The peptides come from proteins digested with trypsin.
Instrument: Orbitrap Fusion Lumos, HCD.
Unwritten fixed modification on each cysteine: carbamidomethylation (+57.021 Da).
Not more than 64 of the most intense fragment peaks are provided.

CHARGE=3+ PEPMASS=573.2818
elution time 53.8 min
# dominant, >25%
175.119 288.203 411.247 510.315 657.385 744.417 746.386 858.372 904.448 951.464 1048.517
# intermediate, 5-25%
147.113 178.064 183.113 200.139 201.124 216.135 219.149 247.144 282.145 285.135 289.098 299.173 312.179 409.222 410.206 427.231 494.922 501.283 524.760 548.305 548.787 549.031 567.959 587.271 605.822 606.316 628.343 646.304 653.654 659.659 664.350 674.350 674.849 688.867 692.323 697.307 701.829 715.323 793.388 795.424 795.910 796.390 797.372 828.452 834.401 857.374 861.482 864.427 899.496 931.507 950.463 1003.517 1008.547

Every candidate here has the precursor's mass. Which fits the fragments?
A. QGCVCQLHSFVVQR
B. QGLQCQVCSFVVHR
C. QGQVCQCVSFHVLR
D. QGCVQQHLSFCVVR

B fits best. Matched b and y ions: 1 for A, 12 for B, 2 for C and 2 for D.

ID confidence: 0.99
Marked peaks: 175.119 is y(1) +R, 312.179 is y(2) +H, 411.247 is y(3) +V, 510.315 is y(4) +V, 657.385 is y(5) +F, 744.417 is y(6) +S, 904.448 is y(7) +C, 1003.517 is y(8) +V, 646.304 is y(10) 2+ +CQ, 299.173 is b(3) +QGL, 427.231 is b(4) +Q, 715.323 is b(6) +CQ, 701.829 is y(11)-NH3 2+, 282.145 is b(3)-NH3, 409.222 is b(4)-H2O, 410.206 is b(4)-NH3, 697.307 is b(6)-H2O, 219.149 is internal FV-CO, 247.144 is internal FV, 289.098 is internal QC